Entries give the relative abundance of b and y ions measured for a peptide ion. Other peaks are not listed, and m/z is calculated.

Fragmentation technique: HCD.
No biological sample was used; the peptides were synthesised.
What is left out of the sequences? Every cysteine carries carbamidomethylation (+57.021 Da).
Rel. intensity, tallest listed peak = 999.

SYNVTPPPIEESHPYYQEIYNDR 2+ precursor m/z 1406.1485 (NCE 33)
175.119 254 y1
251.103 239 b2
365.146 420 b3
464.214 187 b4
565.262 133 b5
567.252 115 y4
680.336 71 y5
809.379 72 y6
1026.969 124 y16 2+
1075.495 641 y17 2+
1100.501 94 y8
1124.021 999 y18 2+
1360.617 754 y10
1497.676 129 y11
1584.708 173 y12

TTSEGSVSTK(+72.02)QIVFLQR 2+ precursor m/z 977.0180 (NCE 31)
175.119 620 y1
203.103 165 b2
290.135 60 b3
303.178 257 y2
416.262 337 y3
419.177 62 b4
476.199 26 b5
552.332 4 y8 2+
563.231 90 b6
563.330 879 y4
646.322 40 b12 2+
662.299 39 b7
662.398 556 y5
695.857 11 b13 2+
749.331 14 b8
767.933 12 y13 2+
775.482 241 y6
832.454 16 y14 2+
903.541 398 y7
1050.495 13 b10
1103.657 253 y8
1178.554 13 b11
1204.705 325 y9
1291.638 6 b12
1291.737 999 y10
1390.805 258 y11
1477.837 97 y12
1534.859 151 y13
1537.774 2 b14
1663.901 45 y14
1750.933 27 y15

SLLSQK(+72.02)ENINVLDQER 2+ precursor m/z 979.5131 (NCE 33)
175.119 245 y1
201.123 624 b2
304.162 88 y2
314.207 220 b3
401.239 96 b4
432.220 556 y3
529.298 120 b5
547.247 399 y4
660.331 580 y5
729.414 66 b6
759.400 246 y6
858.457 34 b7
873.442 951 y7
972.500 42 b8
986.527 328 y8
1085.584 69 b9
1100.569 751 y9
1229.612 999 y10
1429.728 728 y11
1557.787 188 y12
1644.819 394 y13
1757.903 45 y14

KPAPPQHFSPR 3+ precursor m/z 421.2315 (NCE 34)
175.119 142 y1
180.106 35 y3 2+
226.155 58 b2
272.172 113 y2
297.192 58 b3
322.169 190 y5 2+
359.204 171 y3
394.245 66 b4
434.725 450 y7 2+
483.251 999 y8 2+
506.272 392 y4
518.770 54 y9 2+
619.356 61 b6
643.331 356 y5
771.390 131 y6
868.442 599 y7
965.495 204 y8

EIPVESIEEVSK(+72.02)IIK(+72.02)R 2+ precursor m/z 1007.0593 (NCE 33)
175.119 254 y1
243.134 264 b2
340.187 51 b3
375.235 172 y2
488.319 212 y3
601.403 202 y4
655.330 156 b6
801.519 148 y5
885.996 89 y14 2+
888.551 580 y6
987.620 293 y7
1116.662 423 y8
1245.705 999 y9
1358.789 247 y10
1445.821 545 y11
1574.864 410 y12
1673.932 57 y13
1770.985 148 y14

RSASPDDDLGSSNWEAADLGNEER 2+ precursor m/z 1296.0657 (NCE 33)
175.119 189 y1
304.162 156 y2
402.210 74 b4
433.204 34 y3
604.269 50 y5
614.289 465 b6
717.353 999 y6
729.316 529 b7
844.343 503 b8
903.417 58 y8
974.454 132 y9
1103.496 67 y10
1302.556 48 b13
1617.678 53 b15
1688.715 63 b16
1747.788 210 y16
1759.752 54 b17
1862.815 94 y17
1874.779 194 b18
1977.842 73 y18

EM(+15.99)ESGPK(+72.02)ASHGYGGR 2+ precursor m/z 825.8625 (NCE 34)
175.119 115 y1
232.140 77 y2
277.085 302 b2
289.162 336 y3
402.691 8 y8 2+
406.128 75 b3
452.225 206 y4
493.160 22 b4
502.749 33 y9 2+
509.247 779 y5
550.181 32 b5
551.275 447 y10 2+
579.786 347 y11 2+
623.302 299 y12 2+
646.306 544 y6
687.823 120 y13 2+
733.338 983 y7
761.341 47 y14 2+
804.375 999 y8
847.350 12 b7
918.387 19 b8
1004.491 166 y9
1101.544 720 y10
1158.565 791 y11
1199.500 18 b11
1245.597 515 y12
1362.563 15 b12
1374.640 309 y13
1476.606 12 b14

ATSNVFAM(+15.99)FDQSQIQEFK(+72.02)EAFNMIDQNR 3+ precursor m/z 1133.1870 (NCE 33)
173.092 138 b2
175.119 826 y1
289.162 255 y2
374.167 190 b4
417.220 947 y3
473.235 536 b5
532.247 834 y4
645.331 324 y5
776.372 413 y6
838.376 218 b8
857.399 168 y13 2+
890.415 764 y7
1037.483 797 y8
1108.520 822 y9
1237.563 999 y10
1254.573 508 b21 2+
1437.679 295 y11
1584.748 190 y12
1713.790 281 y13

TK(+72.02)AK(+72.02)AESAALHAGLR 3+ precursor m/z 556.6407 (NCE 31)
175.119 317 y1
277.164 358 y5 2+
287.166 45 b4 2+
288.203 33 y2
302.171 999 b2
322.684 27 b5 2+
333.706 142 y6 2+
345.224 292 y3
369.224 100 y7 2+
373.208 516 b3
387.206 44 b6 2+
404.743 106 y8 2+
416.262 561 y4
430.722 69 b7 2+
448.259 246 y9 2+
466.240 49 b8 2+
501.759 30 b9 2+
512.780 146 y10 2+
548.299 580 y11 2+
553.320 944 y5
573.324 134 b4
626.830 13 b11 2+
644.361 63 b5
648.357 385 y12 2+
662.349 50 b12 2+
666.405 385 y6
683.875 819 y13 2+
737.442 454 y7
773.404 41 b6
783.934 76 y14 2+
808.479 307 y8
860.436 29 b7
895.511 472 y9
931.473 8 b8
1002.510 47 b9
1024.553 331 y10
1095.591 626 y11
1115.594 6 b10
1295.707 7 y12
1366.744 3 y13